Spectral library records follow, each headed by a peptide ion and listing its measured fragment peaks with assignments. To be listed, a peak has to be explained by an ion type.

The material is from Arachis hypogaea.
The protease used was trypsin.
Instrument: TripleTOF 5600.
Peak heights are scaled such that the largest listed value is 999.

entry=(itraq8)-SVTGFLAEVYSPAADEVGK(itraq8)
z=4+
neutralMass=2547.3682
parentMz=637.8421
mass/charge|rel_int|assignment
136.075|772|Imm-Y
451.313|999|y_1
491.304|189|b_2
508.346|423|y_2
768.451|203|a_5
796.453|623|b_5
851.462|110|y_5
909.548|203|b_6
980.578|194|b_7
1090.596|135|y_8
1109.611|161|b_8
1208.678|194|b_9
$$$$
Match confidence: high

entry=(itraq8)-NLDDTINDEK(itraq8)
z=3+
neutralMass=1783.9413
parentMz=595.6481
mass/charge|rel_int|assignment
102.053|89|Imm-E
305.209|403|tag ion
419.250|999|b_1
451.317|911|y_1
532.334|208|b_2
580.359|188|y_2
647.360|263|b_3
762.394|635|b_4
792.407|93|y_4-NH3
809.423|253|y_4
845.418|301|b_5-H2O
863.446|277|b_5
$$$$
Match confidence: high

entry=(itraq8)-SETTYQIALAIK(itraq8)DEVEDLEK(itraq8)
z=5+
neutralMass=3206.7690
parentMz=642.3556
mass/charge|rel_int|assignment
102.055|56|Imm-E
136.075|999|Imm-Y
157.132|205|IA-CO internal
185.127|265|IA internal
217.080|64|DE-CO internal
229.117|59|EV internal
245.076|149|DE internal
256.165|86|ALA internal
292.129|162|YQ internal
298.211|51|IAL internal
305.210|194|tag ion
392.241|209|b_1
451.315|596|y_1
493.289|62|a_2
503.276|54|b_2-H2O
521.284|288|b_2
562.346|135|y_2-H2O
580.357|390|y_2
604.319|233|b_3-H2O
617.426|59|AIK(itraq8) internal
622.332|264|b_3
677.374|105|K(itraq8)DE internal
693.444|77|y_3
705.368|536|b_4-H2O
723.381|524|b_4
732.452|96|AIK(itraq8)D internal
790.460|51|y_4-H2O
858.447|62|a_5
868.426|166|b_5-H2O
886.439|213|b_5
1014.499|599|b_6
1127.589|79|b_7
$$$$
Match confidence: high

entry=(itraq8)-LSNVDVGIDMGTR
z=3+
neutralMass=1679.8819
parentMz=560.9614
mass/charge|rel_int|assignment
158.092|198|y_1-NH3
175.120|348|y_1
187.109|242|VD-CO internal
202.083|84|SN internal
215.102|173|VD internal
286.142|212|GID internal
305.211|501|tag ion
316.159|150|y_3-NH3
333.193|155|y_3
390.297|117|a_1
418.295|787|b_1
447.207|124|y_4-NH3
464.226|831|y_4
477.332|63|a_2
487.317|355|b_2-H2O
505.330|165|b_2
579.247|420|y_5
591.371|91|a_3
601.359|150|b_3-H2O
619.370|999|b_3
692.347|131|y_6
718.441|88|b_4
749.365|648|y_7
816.433|87|b_5-NH3
833.458|392|b_5
848.440|245|y_8
$$$$
Match confidence: high

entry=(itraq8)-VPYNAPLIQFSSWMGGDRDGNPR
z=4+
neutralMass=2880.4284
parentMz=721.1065
mass/charge|rel_int|assignment
136.075|94|Imm-Y
175.118|333|y_1
305.209|183|tag ion
375.162|82|PYN internal
376.281|90|a_1
404.276|999|b_1
443.238|203|y_4
664.389|69|b_3
778.443|114|b_4
849.479|60|b_5
926.404|87|y_9-NH3
1016.972|114|y_18 2+
1434.612|124|y_13
1581.675|149|y_14
1709.758|84|y_15
1822.842|74|y_16
1935.878|80|y_17
$$$$
Match confidence: high

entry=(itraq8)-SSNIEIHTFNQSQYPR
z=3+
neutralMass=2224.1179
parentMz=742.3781
mass/charge|rel_int|assignment
110.073|999|Imm-H
136.076|398|Imm-Y
175.118|368|y_1
593.325|541|b_3
650.334|241|y_5
706.412|254|b_4
835.453|461|b_5
892.429|315|y_7
948.540|438|b_6
1039.502|486|y_8
1140.534|282|y_9
1277.592|372|y_10
$$$$
Match confidence: high